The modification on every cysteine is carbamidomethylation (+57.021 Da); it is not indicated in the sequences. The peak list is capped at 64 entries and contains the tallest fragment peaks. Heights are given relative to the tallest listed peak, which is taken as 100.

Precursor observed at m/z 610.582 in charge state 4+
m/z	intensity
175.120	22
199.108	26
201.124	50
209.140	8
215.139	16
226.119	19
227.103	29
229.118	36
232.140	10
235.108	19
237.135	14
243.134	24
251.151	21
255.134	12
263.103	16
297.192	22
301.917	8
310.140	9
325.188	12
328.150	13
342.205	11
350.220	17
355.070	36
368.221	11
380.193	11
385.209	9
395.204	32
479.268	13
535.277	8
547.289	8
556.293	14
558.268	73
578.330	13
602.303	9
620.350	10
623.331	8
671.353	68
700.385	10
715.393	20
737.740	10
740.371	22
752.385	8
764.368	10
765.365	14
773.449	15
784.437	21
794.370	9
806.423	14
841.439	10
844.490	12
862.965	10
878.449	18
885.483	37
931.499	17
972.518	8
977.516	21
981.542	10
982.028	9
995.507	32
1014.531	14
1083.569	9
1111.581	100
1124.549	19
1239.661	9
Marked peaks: 175.120 y1, 199.108 internal-PE-28, 201.124 a2, 209.140 internal-HV-28, 215.139 internal-TI, 227.103 internal-PE, 229.118 b2, 232.140 y2, 237.135 internal-HV, 243.134 internal-EL, 251.151 internal-LH, 310.140 internal-PET-18, 328.150 internal-PET, 342.205 b3, 350.220 internal-LHV, 380.193 internal-ELH, 395.204 y3, 479.268 b4, 535.277 b10-18^2, 547.289 y9-18^2, 556.293 y9^2, 558.268 y4, 578.330 b5, 620.350 y10^2, 671.353 y5, 715.393 b6, 737.740 y19^3, 784.437 y6, 806.423 y14^2, 862.965 y15^2, 885.483 y7, 931.499 y16^2, 972.518 y17-17^2, 1014.531 y8, 1111.581 y9, 1239.661 y10
Best match: VELHVHLDGSIKPETILYYGR (0.99)
Modified residues: none
Monoisotopic mass: 2438.2958 Da
Backbone bonds with an ion: 16 of 20
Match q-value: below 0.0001
Protein's organism: Homo sapiens
Observed mass: 2438.299 Da
Stretches of unproven order: V1-E2, D8-I11

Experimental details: Species sampled: Homo sapiens. Experimental condition: time: 7 h; method: label-free. Proteolysis was carried out with trypsin. MS2 fragmentation method: HCD.